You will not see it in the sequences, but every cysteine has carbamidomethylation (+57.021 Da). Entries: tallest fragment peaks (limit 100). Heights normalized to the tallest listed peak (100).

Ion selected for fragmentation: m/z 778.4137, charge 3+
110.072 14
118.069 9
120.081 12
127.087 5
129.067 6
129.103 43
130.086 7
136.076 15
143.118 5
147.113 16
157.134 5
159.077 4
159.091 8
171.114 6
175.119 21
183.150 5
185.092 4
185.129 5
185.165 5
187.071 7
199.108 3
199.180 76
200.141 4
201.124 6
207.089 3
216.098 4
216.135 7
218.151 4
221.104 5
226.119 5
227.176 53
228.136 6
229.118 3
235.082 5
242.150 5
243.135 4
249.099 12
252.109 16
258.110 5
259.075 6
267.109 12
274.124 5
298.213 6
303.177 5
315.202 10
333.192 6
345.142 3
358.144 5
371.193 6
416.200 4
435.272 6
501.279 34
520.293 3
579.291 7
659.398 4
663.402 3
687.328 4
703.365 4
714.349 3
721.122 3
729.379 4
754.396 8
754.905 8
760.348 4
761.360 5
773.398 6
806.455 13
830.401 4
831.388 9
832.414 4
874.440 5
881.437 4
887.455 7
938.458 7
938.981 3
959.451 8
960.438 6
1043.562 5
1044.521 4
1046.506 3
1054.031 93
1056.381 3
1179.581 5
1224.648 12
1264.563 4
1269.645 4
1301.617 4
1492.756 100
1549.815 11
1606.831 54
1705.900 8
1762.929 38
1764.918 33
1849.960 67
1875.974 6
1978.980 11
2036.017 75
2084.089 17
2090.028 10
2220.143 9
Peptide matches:
1) LLAGESGVGPIDRFDASKFPTR (confidence 0.99)
Formula: C104H165N29O32 | Intensity explained: 52% | Bonds covered: 13 of 21 | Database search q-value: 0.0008 | Protein: 3-oxoacyl-[acyl-carrier-protein] synthase (LOC100838454, I1H029) | Measured neutral mass: 2332.219 Da | Order not fixed by the main ion series: P10-D12, R13-D15, A16-K18, F19-T21
Annotation: 120.081 = imm F, 129.067 = int(AG), 157.134 = int(LA-CO), 159.077 = int(AS), 171.114 = int(PT-CO), 175.119 = y1, 185.129 = int(LA), 187.071 = int(GE), 199.108 = int(PT), 199.180 = a2, 201.124 = int(ID-CO), 216.135 = int(SK), 227.176 = b2, 229.118 = int(ID), 242.150 = int(LAG), 258.110 = int(AGE), 298.213 = b3, 345.142 = int(AGES), 371.193 = int(LAGE), 520.293 = y4, 806.455 = y7, 1054.031 = y20++, 1224.648 = y10, 1549.815 = y13, 1606.831 = y14, 1705.900 = y15, 1762.929 = y16, 1849.960 = y17, 1978.980 = y18, 2036.017 = y19, 2090.028 = y20-NH3, 2220.143 = y21

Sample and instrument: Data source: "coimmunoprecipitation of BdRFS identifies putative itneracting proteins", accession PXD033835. The sample was taken from Brachypodium distachyon. Sample conditions: material: leaf; health: healthy; extract: co-immunoprecipitation eluate, in-gel trypsin digest. Protein digestion was performed with trypsin. Acquisition instrument: Q Exactive HF. Multiply charged fragments may be listed at their singly charged m/z, since the data were charge-deconvoluted.